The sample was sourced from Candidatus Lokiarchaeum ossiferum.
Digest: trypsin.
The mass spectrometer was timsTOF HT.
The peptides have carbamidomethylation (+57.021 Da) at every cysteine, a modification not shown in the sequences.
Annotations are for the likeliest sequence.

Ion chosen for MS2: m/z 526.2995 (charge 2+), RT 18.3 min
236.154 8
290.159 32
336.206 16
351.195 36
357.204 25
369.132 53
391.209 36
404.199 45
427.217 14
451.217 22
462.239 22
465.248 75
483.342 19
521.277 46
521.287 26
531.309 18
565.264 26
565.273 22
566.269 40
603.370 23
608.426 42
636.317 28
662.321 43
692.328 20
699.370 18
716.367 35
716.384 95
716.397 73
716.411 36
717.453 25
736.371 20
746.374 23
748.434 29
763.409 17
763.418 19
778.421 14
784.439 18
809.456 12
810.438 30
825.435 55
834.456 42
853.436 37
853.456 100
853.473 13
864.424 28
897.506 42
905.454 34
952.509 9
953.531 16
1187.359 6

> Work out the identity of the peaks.
531.309: y5; 716.397: y7; 853.456: y8; 952.509: y9; 336.206: b3; 521.287: b5; 763.409: b7; 834.456: b8; 699.370: y7-NH3; 746.374: b7-NH3

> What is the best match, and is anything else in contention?
* VVHNALEAAK: firm, 99%

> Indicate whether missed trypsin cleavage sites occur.
Zero.

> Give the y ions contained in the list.
y5, y7, y8 and y9.

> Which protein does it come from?
Ornithine carbamoyltransferase (NEF87_004675, A0ABY6HXZ8), residues 212 to 221.

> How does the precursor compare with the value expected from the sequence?
Theoretical m/z 526.2984; mass error +2.1 ppm.